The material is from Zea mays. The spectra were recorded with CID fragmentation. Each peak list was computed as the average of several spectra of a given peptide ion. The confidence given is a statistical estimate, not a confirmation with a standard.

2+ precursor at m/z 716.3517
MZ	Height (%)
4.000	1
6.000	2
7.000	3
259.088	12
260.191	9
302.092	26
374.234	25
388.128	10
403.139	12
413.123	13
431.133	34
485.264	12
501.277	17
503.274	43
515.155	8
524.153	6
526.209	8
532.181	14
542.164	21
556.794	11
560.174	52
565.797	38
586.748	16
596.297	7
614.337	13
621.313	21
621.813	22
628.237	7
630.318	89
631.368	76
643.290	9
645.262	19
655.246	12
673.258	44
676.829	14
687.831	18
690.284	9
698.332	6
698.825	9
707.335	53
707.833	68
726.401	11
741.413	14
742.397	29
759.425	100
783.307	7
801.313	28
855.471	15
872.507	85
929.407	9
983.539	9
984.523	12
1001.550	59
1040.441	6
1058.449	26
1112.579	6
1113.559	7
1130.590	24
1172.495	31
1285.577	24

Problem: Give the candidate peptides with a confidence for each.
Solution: GDEEELQKENIK
Estimated confidence: 99%
Not ruled out: n/a

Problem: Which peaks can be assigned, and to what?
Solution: 260.191: y(2); 374.234: y(3); 503.274: y(4); 631.368: y(5); 759.425: y(6); 872.507: y(7); 1001.550: y(8); 501.277: y(8)(2+); 1130.590: y(9); 565.797: y(9)(2+); 630.318: y(10)(2+); 687.831: y(11)(2+); 302.092: b(3); 431.133: b(4); 560.174: b(5); 673.258: b(6); 801.313: b(7); 929.407: b(8); 1058.449: b(9); 1172.495: b(10); 586.748: b(10)(2+); 1285.577: b(11); 643.290: b(11)(2+); 485.264: y(4)-18; 614.337: y(5)-17; 741.413: y(6)-18; 742.397: y(6)-17; 983.539: y(8)-18; 984.523: y(8)-17; 1112.579: y(9)-18; 1113.559: y(9)-17; 556.794: y(9)-18(2+); 621.313: y(10)-18(2+); 413.123: b(4)-18; 542.164: b(5)-18; 655.246: b(6)-18; 783.307: b(7)-18; 1040.441: b(9)-18; 403.139: a(4); 532.181: a(5); 645.262: a(6); 707.335: p-18(2+); 707.833: p-17(2+); 259.088: internal-EE; 388.128: internal-EEE; 621.813: y(10)-18(2+) M+1

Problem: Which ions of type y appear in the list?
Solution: y2, y3, y4, y5, y6, y7, y8, y9, y10 and y11.

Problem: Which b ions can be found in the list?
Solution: b3, b4, b5, b6, b7, b8, b9, b10 and b11.